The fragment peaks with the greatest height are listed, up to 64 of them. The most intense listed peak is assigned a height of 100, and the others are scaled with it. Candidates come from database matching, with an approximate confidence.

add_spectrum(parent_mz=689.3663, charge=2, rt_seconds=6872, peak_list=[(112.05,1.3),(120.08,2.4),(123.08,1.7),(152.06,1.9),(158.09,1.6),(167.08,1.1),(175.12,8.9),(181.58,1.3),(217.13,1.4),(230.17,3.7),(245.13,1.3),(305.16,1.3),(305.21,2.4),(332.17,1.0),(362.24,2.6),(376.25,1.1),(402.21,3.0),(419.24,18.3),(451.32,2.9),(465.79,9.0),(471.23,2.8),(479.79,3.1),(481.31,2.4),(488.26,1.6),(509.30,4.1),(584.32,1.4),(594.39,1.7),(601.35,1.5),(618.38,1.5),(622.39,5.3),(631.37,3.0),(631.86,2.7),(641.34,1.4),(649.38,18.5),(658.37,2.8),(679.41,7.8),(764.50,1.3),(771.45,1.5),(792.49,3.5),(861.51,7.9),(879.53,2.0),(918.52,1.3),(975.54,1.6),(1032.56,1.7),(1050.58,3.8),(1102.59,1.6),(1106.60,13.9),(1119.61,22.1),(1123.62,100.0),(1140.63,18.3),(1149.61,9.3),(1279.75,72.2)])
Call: [+304.2071]-GFLGLS[+79.9663]PFR 0.99
Modifications: a TMTpro tag on the N-terminus and phosphorylation on S6 | Chemical formula: C56[13C]7H98N13[15N]2O17P | Theoretical neutral mass: 1376.7178 Da | Precursor error: +0.2 ppm | Intensity explained: 21% | Backbone bonds with an ion: 7 of 8 | Neutral mass: 1376.718 Da
Fragment annotation: 419.24: y3; 175.12: y1; 861.51: b6-H3PO4; 679.41: b4; 622.39: b3; 509.30: b2; 792.49: b5; 402.21: y3-NH3; 658.37: y6-H3PO4; 362.24: b1; 481.31: a2; 305.21: cleaved tag; 120.08: Imm-F; 594.39: a3; 158.09: y1-NH3; 488.26: y4-H3PO4; 601.35: y5-H3PO4; 771.45: y7-H3PO4; 305.16: y2-NH3; 918.52: y8-H3PO4; 764.50: a5

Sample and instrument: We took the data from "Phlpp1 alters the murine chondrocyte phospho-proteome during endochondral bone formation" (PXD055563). Taxon: Mus musculus. enzyme=trypsin. Data were collected on Orbitrap Fusion Lumos.